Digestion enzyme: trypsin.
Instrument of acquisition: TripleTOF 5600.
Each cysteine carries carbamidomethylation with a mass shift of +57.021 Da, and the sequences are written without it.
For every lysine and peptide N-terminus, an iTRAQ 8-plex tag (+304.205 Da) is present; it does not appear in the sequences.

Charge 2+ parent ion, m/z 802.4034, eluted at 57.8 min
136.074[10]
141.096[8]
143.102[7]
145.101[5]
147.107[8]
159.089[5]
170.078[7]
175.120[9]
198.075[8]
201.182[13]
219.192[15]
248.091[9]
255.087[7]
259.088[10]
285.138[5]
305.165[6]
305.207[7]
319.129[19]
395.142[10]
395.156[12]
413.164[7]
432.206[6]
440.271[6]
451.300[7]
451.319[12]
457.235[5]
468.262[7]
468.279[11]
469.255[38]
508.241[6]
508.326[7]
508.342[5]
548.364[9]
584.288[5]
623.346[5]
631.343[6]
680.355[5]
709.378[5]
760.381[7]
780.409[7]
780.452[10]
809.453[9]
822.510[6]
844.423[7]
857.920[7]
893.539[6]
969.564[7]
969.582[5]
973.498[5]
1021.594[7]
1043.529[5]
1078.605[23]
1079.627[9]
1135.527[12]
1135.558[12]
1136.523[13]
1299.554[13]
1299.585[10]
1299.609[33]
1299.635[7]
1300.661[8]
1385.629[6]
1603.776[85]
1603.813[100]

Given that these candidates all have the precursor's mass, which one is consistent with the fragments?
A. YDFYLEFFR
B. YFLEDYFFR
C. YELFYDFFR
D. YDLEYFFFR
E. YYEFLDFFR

E
The matched b and y ions number 5 for A, 5 for B, 6 for C, 5 for D and 9 for E.

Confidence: 0.99
Assigned peaks: 136.074 (immonium Y), 175.120 (y1), 305.165 (y2-17), 468.279 (b1), 469.255 (y3), 584.288 (y4), 631.343 (b2), 760.381 (b3), 844.423 (y6), 1135.558 (b6), 1136.523 (y8), 1603.813 (precursor)